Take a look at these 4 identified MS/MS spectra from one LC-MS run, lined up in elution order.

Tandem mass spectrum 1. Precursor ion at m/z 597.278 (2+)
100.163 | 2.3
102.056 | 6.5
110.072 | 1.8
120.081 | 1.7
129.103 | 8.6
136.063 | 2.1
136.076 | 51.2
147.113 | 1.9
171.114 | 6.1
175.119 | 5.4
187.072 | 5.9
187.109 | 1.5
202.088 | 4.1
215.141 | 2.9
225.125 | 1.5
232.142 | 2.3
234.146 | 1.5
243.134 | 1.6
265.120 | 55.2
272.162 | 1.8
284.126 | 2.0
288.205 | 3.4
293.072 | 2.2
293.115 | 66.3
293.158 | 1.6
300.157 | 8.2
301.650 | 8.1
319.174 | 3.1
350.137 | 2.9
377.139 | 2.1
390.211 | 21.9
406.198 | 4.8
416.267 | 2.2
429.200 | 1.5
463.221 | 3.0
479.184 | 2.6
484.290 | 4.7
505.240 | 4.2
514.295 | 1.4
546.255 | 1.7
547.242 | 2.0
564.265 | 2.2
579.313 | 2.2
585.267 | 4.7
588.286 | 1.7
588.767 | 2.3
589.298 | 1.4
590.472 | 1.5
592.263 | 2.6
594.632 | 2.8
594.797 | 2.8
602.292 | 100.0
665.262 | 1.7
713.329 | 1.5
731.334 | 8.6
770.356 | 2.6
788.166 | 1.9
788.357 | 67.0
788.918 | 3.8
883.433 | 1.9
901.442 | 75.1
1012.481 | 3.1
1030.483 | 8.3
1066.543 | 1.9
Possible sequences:
1. YELGEPDASGR [99%]
Chemical formula: C50H76N14O20; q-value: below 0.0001; Species: Acididesulfobacillus acetoxydans
Assignments:
100.163 | 2.3 = unassigned
102.056 | 6.5 = Imm-E
110.072 | 1.8 = unassigned
120.081 | 1.7 = unassigned
129.103 | 8.6 = unassigned
136.063 | 2.1 = unassigned
136.076 | 51.2 = Imm-Y
147.113 | 1.9 = unassigned
171.114 | 6.1 = LG internal
175.119 | 5.4 = y1
187.072 | 5.9 = GE internal
187.109 | 1.5 = unassigned
202.088 | 4.1 = unassigned
215.141 | 2.9 = EL-CO internal
225.125 | 1.5 = EL-H2O internal
232.142 | 2.3 = y2
234.146 | 1.5 = unassigned
243.134 | 1.6 = EL internal
265.120 | 55.2 = a2
272.162 | 1.8 = unassigned
284.126 | 2.0 = GEP internal
288.205 | 3.4 = unassigned
293.072 | 2.2 = unassigned
293.115 | 66.3 = b2
293.158 | 1.6 = unassigned
300.157 | 8.2 = ELG internal
301.650 | 8.1 = y6²⁺
319.174 | 3.1 = y3
350.137 | 2.9 = unassigned
377.139 | 2.1 = unassigned
390.211 | 21.9 = y4
406.198 | 4.8 = b3
416.267 | 2.2 = unassigned
429.200 | 1.5 = ELGE internal
463.221 | 3.0 = b4
479.184 | 2.6 = unassigned
484.290 | 4.7 = unassigned
505.240 | 4.2 = y5
514.295 | 1.4 = unassigned
546.255 | 1.7 = unassigned
547.242 | 2.0 = unassigned
564.265 | 2.2 = a5
579.313 | 2.2 = unassigned
585.267 | 4.7 = y6-NH3
588.286 | 1.7 = unassigned
588.767 | 2.3 = precursor-NH3²⁺
589.298 | 1.4 = unassigned
590.472 | 1.5 = unassigned
592.263 | 2.6 = b5
594.632 | 2.8 = unassigned
594.797 | 2.8 = unassigned
602.292 | 100.0 = y6
665.262 | 1.7 = unassigned
713.329 | 1.5 = y7-H2O
731.334 | 8.6 = y7
770.356 | 2.6 = unassigned
788.166 | 1.9 = unassigned
788.357 | 67.0 = y8
788.918 | 3.8 = unassigned
883.433 | 1.9 = y9-H2O
901.442 | 75.1 = y9
1012.481 | 3.1 = y10-H2O
1030.483 | 8.3 = y10
1066.543 | 1.9 = unassigned

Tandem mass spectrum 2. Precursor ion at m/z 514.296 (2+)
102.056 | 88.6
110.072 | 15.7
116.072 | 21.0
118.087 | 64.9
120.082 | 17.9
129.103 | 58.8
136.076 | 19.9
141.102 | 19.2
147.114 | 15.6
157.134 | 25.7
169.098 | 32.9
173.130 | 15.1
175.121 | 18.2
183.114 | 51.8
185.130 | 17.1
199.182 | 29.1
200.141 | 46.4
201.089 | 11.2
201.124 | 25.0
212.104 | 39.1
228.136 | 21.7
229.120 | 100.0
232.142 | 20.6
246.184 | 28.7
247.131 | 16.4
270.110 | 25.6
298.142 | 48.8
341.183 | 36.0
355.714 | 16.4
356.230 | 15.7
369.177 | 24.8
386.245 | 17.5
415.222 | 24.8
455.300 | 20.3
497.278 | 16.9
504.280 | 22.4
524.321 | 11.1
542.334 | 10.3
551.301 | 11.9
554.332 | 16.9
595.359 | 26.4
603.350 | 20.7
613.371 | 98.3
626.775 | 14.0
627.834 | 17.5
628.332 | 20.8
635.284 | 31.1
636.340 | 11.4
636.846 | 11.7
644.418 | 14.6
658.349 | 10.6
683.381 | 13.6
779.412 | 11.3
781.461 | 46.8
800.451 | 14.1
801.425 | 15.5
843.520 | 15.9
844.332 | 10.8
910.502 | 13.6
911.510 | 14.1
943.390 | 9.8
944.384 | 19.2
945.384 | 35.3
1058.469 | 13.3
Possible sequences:
1. NLKVSAPAEV [99%]
Chemical formula: C45H78N12O15; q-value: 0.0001; Species: Acididesulfobacillus acetoxydans
Assignments:
102.056 | 88.6 = Imm-E
110.072 | 15.7 = unassigned
116.072 | 21.0 = unassigned
118.087 | 64.9 = y1
120.082 | 17.9 = unassigned
129.103 | 58.8 = unassigned
136.076 | 19.9 = unassigned
141.102 | 19.2 = unassigned
147.114 | 15.6 = unassigned
157.134 | 25.7 = unassigned
169.098 | 32.9 = unassigned
173.130 | 15.1 = unassigned
175.121 | 18.2 = unassigned
183.114 | 51.8 = unassigned
185.130 | 17.1 = unassigned
199.182 | 29.1 = unassigned
200.141 | 46.4 = a2
201.089 | 11.2 = unassigned
201.124 | 25.0 = unassigned
212.104 | 39.1 = unassigned
228.136 | 21.7 = b2
229.120 | 100.0 = y2-H2O
232.142 | 20.6 = unassigned
246.184 | 28.7 = unassigned
247.131 | 16.4 = y2
270.110 | 25.6 = unassigned
298.142 | 48.8 = PAE internal
341.183 | 36.0 = unassigned
355.714 | 16.4 = b7²⁺
356.230 | 15.7 = b3
369.177 | 24.8 = APAE internal
386.245 | 17.5 = KVSA internal
415.222 | 24.8 = y4
455.300 | 20.3 = b4
497.278 | 16.9 = unassigned
504.280 | 22.4 = unassigned
524.321 | 11.1 = b5-H2O
542.334 | 10.3 = b5
551.301 | 11.9 = unassigned
554.332 | 16.9 = unassigned
595.359 | 26.4 = b6-H2O
603.350 | 20.7 = unassigned
613.371 | 98.3 = b6
626.775 | 14.0 = unassigned
627.834 | 17.5 = unassigned
628.332 | 20.8 = unassigned
635.284 | 31.1 = unassigned
636.340 | 11.4 = unassigned
636.846 | 11.7 = unassigned
644.418 | 14.6 = unassigned
658.349 | 10.6 = unassigned
683.381 | 13.6 = unassigned
779.412 | 11.3 = unassigned
781.461 | 46.8 = b8
800.451 | 14.1 = y8
801.425 | 15.5 = unassigned
843.520 | 15.9 = unassigned
844.332 | 10.8 = unassigned
910.502 | 13.6 = b9
911.510 | 14.1 = b9 isotope
943.390 | 9.8 = unassigned
944.384 | 19.2 = unassigned
945.384 | 35.3 = unassigned
1058.469 | 13.3 = unassigned

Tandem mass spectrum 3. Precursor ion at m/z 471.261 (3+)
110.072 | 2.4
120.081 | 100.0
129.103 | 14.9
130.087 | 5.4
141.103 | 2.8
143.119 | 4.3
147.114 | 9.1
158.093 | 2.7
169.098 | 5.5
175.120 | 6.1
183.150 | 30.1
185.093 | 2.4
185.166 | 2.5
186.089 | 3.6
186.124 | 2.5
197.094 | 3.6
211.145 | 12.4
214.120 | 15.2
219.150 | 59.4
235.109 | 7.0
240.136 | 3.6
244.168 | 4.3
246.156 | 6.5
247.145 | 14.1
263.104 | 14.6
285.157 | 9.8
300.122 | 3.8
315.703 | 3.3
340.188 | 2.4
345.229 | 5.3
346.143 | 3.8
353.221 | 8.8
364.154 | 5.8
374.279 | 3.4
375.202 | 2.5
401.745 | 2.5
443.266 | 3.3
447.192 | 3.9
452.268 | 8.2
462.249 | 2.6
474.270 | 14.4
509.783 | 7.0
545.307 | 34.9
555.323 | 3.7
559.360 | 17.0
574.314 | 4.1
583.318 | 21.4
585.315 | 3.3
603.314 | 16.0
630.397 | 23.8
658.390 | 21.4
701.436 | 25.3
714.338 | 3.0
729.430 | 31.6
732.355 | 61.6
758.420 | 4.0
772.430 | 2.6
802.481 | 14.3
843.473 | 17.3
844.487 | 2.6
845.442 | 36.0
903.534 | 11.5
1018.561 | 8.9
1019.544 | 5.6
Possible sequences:
1. FVFDTTAAGQKVK [99%]
Chemical formula: C65H102N16O19; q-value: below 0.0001; Species: Acididesulfobacillus acetoxydans
Assignments:
110.072 | 2.4 = unassigned
120.081 | 100.0 = Imm-F
129.103 | 14.9 = y1-H2O
130.087 | 5.4 = y1-NH3
141.103 | 2.8 = unassigned
143.119 | 4.3 = unassigned
147.114 | 9.1 = y1
158.093 | 2.7 = GQ-CO internal
169.098 | 5.5 = unassigned
175.120 | 6.1 = unassigned
183.150 | 30.1 = unassigned
185.093 | 2.4 = unassigned
185.166 | 2.5 = unassigned
186.089 | 3.6 = GQ internal
186.124 | 2.5 = unassigned
197.094 | 3.6 = unassigned
211.145 | 12.4 = unassigned
214.120 | 15.2 = unassigned
219.150 | 59.4 = a2
235.109 | 7.0 = FD-CO internal
240.136 | 3.6 = unassigned
244.168 | 4.3 = unassigned
246.156 | 6.5 = unassigned
247.145 | 14.1 = b2
263.104 | 14.6 = FD internal
285.157 | 9.8 = unassigned
300.122 | 3.8 = unassigned
315.703 | 3.3 = y6²⁺
340.188 | 2.4 = y10³⁺
345.229 | 5.3 = unassigned
346.143 | 3.8 = FDT-H2O internal
353.221 | 8.8 = unassigned
364.154 | 5.8 = FDT internal
374.279 | 3.4 = y3
375.202 | 2.5 = unassigned
401.745 | 2.5 = y8²⁺
443.266 | 3.3 = y9-H2O²⁺
447.192 | 3.9 = unassigned
452.268 | 8.2 = y9²⁺
462.249 | 2.6 = unassigned
474.270 | 14.4 = unassigned
509.783 | 7.0 = y10²⁺
545.307 | 34.9 = unassigned
555.323 | 3.7 = unassigned
559.360 | 17.0 = y5
574.314 | 4.1 = y11-H2O²⁺
583.318 | 21.4 = y11²⁺
585.315 | 3.3 = unassigned
603.314 | 16.0 = unassigned
630.397 | 23.8 = y6
658.390 | 21.4 = unassigned
701.436 | 25.3 = y7
714.338 | 3.0 = unassigned
729.430 | 31.6 = unassigned
732.355 | 61.6 = unassigned
758.420 | 4.0 = unassigned
772.430 | 2.6 = unassigned
802.481 | 14.3 = y8
843.473 | 17.3 = unassigned
844.487 | 2.6 = unassigned
845.442 | 36.0 = unassigned
903.534 | 11.5 = y9
1018.561 | 8.9 = y10
1019.544 | 5.6 = unassigned

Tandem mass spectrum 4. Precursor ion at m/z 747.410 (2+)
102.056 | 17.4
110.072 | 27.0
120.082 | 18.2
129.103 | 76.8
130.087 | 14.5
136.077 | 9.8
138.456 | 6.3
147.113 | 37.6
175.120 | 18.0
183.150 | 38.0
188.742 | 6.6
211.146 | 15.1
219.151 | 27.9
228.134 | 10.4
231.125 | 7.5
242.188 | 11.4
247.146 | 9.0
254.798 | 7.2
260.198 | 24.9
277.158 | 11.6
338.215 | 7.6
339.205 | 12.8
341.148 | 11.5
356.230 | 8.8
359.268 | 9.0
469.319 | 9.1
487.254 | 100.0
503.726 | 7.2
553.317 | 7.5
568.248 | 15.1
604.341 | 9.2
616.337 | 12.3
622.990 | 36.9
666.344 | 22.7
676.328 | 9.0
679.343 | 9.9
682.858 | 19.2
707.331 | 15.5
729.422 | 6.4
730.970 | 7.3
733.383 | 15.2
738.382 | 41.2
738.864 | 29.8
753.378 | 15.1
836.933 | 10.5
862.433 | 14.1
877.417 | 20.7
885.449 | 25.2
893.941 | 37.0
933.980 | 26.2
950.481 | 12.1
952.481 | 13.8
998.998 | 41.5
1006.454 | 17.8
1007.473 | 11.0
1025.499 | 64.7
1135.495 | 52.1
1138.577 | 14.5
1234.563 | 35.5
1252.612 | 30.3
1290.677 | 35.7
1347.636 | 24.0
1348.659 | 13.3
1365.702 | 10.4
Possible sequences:
1. KLNIYEETLGSAR [99%]
Chemical formula: C65H108N18O22; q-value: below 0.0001; Species: Acididesulfobacillus acetoxydans
Assignments:
102.056 | 17.4 = Imm-E
110.072 | 27.0 = unassigned
120.082 | 18.2 = unassigned
129.103 | 76.8 = unassigned
130.087 | 14.5 = unassigned
136.077 | 9.8 = Imm-Y
138.456 | 6.3 = unassigned
147.113 | 37.6 = unassigned
175.120 | 18.0 = y1
183.150 | 38.0 = unassigned
188.742 | 6.6 = unassigned
211.146 | 15.1 = unassigned
219.151 | 27.9 = unassigned
228.134 | 10.4 = unassigned
231.125 | 7.5 = unassigned
242.188 | 11.4 = b2
247.146 | 9.0 = unassigned
254.798 | 7.2 = unassigned
260.198 | 24.9 = unassigned
277.158 | 11.6 = unassigned
338.215 | 7.6 = b3-H2O
339.205 | 12.8 = b3-NH3
341.148 | 11.5 = unassigned
356.230 | 8.8 = b3
359.268 | 9.0 = unassigned
469.319 | 9.1 = b4
487.254 | 100.0 = b8-H2O²⁺
503.726 | 7.2 = unassigned
553.317 | 7.5 = unassigned
568.248 | 15.1 = unassigned
604.341 | 9.2 = y6
616.337 | 12.3 = unassigned
622.990 | 36.9 = unassigned
666.344 | 22.7 = unassigned
676.328 | 9.0 = unassigned
679.343 | 9.9 = unassigned
682.858 | 19.2 = unassigned
707.331 | 15.5 = unassigned
729.422 | 6.4 = unassigned
730.970 | 7.3 = unassigned
733.383 | 15.2 = y7
738.382 | 41.2 = precursor-H2O²⁺
738.864 | 29.8 = unassigned
753.378 | 15.1 = unassigned
836.933 | 10.5 = unassigned
862.433 | 14.1 = y8
877.417 | 20.7 = unassigned
885.449 | 25.2 = unassigned
893.941 | 37.0 = unassigned
933.980 | 26.2 = unassigned
950.481 | 12.1 = unassigned
952.481 | 13.8 = unassigned
998.998 | 41.5 = unassigned
1006.454 | 17.8 = unassigned
1007.473 | 11.0 = y9-H2O
1025.499 | 64.7 = y9
1135.495 | 52.1 = unassigned
1138.577 | 14.5 = y10
1234.563 | 35.5 = unassigned
1252.612 | 30.3 = y11
1290.677 | 35.7 = unassigned
1347.636 | 24.0 = unassigned
1348.659 | 13.3 = y12-NH3
1365.702 | 10.4 = y12
Probably mixed in: EFRDLTDEEVLK/2 at m/z 747.38, with y1 147.113, y2 260.198, y3 359.268, b8 1006.454, b9 1135.495, b10 1234.563

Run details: The sample is from Acididesulfobacillus acetoxydans. The sample: strain: DSM 29876; material: cells; medium: anoxic basal medium with glycerol and yeast extract; time: mid-exponential phase; treatment: nitrate as electron acceptor (20 mM nitrate). The proteins underwent trypsin digestion. These are HCD spectra acquired on Orbitrap Exploris 480.